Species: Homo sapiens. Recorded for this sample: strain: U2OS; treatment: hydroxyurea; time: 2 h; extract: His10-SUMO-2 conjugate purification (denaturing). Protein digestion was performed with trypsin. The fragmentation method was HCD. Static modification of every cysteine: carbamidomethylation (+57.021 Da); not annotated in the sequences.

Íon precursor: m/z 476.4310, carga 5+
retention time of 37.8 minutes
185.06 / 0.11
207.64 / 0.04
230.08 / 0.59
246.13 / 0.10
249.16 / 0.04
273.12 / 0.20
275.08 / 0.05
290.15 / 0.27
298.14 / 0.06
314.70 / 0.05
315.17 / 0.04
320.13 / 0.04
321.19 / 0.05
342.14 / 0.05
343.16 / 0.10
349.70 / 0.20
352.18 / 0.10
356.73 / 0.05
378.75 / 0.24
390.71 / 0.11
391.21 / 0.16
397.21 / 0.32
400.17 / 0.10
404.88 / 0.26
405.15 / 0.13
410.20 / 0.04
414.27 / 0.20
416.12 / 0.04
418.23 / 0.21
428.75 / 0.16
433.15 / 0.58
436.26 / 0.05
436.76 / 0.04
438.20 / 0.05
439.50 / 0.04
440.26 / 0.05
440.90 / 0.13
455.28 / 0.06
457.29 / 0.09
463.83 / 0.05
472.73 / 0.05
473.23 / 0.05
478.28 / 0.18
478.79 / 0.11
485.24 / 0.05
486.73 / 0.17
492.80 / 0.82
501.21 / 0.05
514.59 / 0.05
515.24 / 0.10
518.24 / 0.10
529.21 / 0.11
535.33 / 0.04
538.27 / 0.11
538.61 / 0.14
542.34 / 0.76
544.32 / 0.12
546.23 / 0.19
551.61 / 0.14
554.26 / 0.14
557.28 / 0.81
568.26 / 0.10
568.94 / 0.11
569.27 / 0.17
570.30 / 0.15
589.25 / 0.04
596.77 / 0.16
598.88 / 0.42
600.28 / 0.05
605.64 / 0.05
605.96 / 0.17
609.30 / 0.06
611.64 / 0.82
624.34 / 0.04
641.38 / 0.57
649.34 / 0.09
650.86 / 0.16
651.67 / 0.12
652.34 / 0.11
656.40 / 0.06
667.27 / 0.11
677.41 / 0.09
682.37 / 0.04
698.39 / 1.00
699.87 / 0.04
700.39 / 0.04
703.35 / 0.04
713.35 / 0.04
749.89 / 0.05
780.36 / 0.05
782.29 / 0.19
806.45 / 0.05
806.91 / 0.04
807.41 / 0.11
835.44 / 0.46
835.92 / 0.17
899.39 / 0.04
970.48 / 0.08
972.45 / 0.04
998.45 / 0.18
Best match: TGNCLYGNTCRFVHGPSPRGK
Estimated probability: 0.99
Chemical formula: C100H156N34O30S2
Calculated mass: 2377.1168 Da
Precursor error: +0.8 ppm
Matched intensity: 36%
Backbone bonds with an ion: 11 of 20
Source protein: Zinc finger CCCH domain-containing protein 13 (ZC3H13, Q5T200)
Position in protein: 48-68
Taxon: Homo sapiens
Precursor neutral mass: 2377.119 Da
Order not fixed by the main ion series: T1-N3, T9-V13, P18-K21
What each peak is: 273.12: b3; 321.19: y6++; 349.70: y7++; 405.15: a4; 416.12: b4-NH3; 418.23: y8++; 433.15: b4; 440.26: y4-NH3; 457.29: y4; 518.24: a5; 529.21: b5-NH3; 538.27: y14+++; 538.61: y14+++ M+1; 544.32: y5; 546.23: b5; 557.28: y15+++; 611.64: y16+++; 641.38: y6; 649.34: y17+++; 698.39: y7; 749.89: y13++; 806.91: y14++